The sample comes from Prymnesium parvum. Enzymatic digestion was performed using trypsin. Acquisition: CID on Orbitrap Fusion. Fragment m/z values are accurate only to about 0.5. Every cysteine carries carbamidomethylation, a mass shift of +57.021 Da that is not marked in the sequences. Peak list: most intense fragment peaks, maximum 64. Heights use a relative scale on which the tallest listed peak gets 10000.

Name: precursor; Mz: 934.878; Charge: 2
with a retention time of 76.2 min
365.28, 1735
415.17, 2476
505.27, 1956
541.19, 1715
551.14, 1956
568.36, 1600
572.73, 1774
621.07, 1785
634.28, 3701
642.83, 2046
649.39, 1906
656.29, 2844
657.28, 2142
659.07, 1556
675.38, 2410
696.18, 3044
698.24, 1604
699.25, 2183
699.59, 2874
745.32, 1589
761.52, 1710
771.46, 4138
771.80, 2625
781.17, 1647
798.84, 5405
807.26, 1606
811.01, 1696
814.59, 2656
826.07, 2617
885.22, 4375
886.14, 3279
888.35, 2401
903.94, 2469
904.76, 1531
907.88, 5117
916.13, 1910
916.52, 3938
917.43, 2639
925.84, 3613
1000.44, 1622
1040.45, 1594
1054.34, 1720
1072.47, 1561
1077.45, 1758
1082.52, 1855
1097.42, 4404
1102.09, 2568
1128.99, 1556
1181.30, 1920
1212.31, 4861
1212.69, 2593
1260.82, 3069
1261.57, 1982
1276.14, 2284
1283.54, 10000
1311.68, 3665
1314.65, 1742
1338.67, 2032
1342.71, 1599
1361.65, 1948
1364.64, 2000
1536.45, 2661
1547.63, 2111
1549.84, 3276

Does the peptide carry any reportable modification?
Modifications to report: none.

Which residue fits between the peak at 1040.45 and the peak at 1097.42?
The two peaks differ by 56.97; this matches glycine (G), residue mass 57.02.

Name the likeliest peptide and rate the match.
GTYTYADGDQYEGDWK
Assignment confidence: 0.99
Next best: nothing close

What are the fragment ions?
505.27 = y4 | 634.28 = y5 | 1040.45 = y8 | 1097.42 = y9 | 1212.31 = y10 | 1283.54 = y11 | 1547.63 = y13 | 1072.47 = b10 | 1364.64 = b12 | 1536.45 = b14 | 568.36 = b5-H2O | 1054.34 = b10-H2O | 925.84 = p-H2O^2

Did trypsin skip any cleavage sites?
Missed cleavages: none.